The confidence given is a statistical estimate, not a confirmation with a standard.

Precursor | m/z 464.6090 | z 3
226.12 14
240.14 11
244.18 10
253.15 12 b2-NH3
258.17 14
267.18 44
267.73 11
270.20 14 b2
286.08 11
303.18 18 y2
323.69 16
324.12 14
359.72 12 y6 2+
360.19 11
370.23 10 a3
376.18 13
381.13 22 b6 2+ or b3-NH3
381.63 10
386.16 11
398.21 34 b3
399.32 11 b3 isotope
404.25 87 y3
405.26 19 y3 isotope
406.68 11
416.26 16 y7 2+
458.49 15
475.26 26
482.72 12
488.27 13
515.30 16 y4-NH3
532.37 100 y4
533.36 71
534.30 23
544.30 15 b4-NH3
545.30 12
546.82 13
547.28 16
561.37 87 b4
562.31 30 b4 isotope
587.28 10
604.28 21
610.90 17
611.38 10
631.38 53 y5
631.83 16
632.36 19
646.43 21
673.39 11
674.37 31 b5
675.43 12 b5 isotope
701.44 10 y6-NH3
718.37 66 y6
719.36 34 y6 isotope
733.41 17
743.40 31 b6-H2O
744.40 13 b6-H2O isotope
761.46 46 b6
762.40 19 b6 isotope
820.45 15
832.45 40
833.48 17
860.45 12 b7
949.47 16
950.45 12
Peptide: LRQYISVKTQR - 0.99
Chemical formula: C61H106N20O17; Monoisotopic mass: 1390.8045 Da; Intensity explained: 56%; Protein: Ribosomal RNA processing protein 1 homolog B (RRP1B, Q14684); Species: Homo sapiens; Precursor neutral mass: 1390.805 Da; Residues whose order the peaks leave open: L1-R2, Q10-R11

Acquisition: The specimen is from Homo sapiens. Sample details: strain: HEK293A; material: cells; genotype: co-transfected NTD-RRP1B and CTD-PP1g split TurboID; treatment: biotin labeling; time: 4 h biotin labeling; extract: streptavidin affinity purification, on-bead digestion. For digestion, trypsin was used. The instrument was LTQ Orbitrap, and the fragmentation method was HCD. Fragment tolerance: 0.5 m/z.